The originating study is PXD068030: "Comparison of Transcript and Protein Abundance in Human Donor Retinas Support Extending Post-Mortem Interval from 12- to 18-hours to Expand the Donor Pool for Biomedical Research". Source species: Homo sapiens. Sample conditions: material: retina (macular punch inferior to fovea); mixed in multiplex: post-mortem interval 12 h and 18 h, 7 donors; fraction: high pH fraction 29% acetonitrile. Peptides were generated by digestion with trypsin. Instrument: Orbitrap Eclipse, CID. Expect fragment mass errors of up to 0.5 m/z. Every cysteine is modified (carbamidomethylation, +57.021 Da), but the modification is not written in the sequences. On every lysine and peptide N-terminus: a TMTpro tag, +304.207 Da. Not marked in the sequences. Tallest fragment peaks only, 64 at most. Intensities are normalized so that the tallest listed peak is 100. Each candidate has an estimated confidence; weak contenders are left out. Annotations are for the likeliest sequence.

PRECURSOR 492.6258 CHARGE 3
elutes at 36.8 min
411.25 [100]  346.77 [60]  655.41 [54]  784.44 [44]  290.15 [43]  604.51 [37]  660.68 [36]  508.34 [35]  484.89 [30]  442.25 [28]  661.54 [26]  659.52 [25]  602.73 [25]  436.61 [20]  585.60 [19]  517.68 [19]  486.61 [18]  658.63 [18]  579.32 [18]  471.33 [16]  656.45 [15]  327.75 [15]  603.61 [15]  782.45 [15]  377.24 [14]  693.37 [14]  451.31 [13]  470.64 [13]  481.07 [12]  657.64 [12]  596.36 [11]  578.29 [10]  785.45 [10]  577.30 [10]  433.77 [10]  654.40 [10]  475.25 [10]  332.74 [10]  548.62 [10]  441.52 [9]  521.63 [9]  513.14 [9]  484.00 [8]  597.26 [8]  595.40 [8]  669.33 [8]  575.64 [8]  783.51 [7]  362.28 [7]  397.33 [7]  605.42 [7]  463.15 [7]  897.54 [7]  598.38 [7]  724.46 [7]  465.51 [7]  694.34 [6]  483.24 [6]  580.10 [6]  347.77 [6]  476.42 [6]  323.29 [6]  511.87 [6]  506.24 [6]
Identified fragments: y1 451.31, y2 508.34, y3 655.41, y4 784.44, y5 897.54, b1 442.25, b2 579.32, b2^2 290.15, b3^2 346.77, b4^2 411.25, b5^2 484.89, y3 M+1 656.45, y4 M+1 785.45
Peptide matches:
1. HHLEFGK (prob. 99%)
PTMs: only the fixed ones | Calculated monoisotopic mass: 1474.8542 Da | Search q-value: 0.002 | Measured neutral mass: 1474.856 Da